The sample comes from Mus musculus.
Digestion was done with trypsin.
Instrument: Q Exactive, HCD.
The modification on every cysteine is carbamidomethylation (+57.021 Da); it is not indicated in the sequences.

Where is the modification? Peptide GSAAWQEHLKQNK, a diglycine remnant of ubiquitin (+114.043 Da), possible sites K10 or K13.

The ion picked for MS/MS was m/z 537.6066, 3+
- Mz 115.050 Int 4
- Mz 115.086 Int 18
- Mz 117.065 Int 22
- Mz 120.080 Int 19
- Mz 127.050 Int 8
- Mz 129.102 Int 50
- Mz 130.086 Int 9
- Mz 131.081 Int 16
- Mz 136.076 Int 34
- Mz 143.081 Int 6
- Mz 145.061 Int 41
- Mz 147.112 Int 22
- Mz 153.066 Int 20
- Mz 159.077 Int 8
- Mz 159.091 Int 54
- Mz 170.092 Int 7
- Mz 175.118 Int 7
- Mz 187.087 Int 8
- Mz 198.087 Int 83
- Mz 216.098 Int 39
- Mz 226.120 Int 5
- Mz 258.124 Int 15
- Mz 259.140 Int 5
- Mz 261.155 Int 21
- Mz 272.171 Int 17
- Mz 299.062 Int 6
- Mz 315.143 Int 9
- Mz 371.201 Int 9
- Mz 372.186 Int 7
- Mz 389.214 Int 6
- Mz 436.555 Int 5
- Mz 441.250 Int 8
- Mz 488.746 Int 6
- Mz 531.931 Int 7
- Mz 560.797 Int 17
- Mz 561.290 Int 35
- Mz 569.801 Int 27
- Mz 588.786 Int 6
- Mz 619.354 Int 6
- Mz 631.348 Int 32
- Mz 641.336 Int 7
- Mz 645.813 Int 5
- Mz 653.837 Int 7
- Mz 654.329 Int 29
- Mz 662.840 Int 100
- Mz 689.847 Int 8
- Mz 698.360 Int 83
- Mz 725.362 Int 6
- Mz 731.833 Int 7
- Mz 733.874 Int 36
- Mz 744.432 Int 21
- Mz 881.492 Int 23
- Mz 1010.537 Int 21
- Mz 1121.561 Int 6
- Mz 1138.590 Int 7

It sits on K10: GSAAWQEHLK[+114.0429]QNK. K10 fits y1 at 147.112 and y3 at 389.214; the alternative, K13, fails to.

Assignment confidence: confident
Fragment assignments:
  662.840 y9 2+
  698.360 y10 2+
  198.087 b3-H2O
  159.091 imm(W)
  129.102 y1-H2O
  145.061 b2
  216.098 b3
  733.874 y11 2+
  561.290 y8-NH3 2+
  631.348 y4
  654.329 y9-NH3 2+
  569.801 y8 2+
  881.492 y6
  117.065 a2
  147.112 y1
  261.155 y2
  744.432 y5
  1010.537 y7
  115.086 int. AA-CO
  560.797 y8-H2O 2+
  131.081 y2 2+
  258.124 int. AW
  371.201 y3-H2O
  315.143 int. WQ
  130.086 y1-NH3
  689.847 y10-NH3 2+
  159.077 int. SA
  441.250 y6 2+
  127.050 b2-H2O
  372.186 y3-NH3
  531.931 precursor-NH3 3+
  1138.590 y8
  653.837 y9-H2O 2+
  389.214 y3
  725.362 y11-NH3 2+
  143.081 int. AA
  1121.561 y8-NH3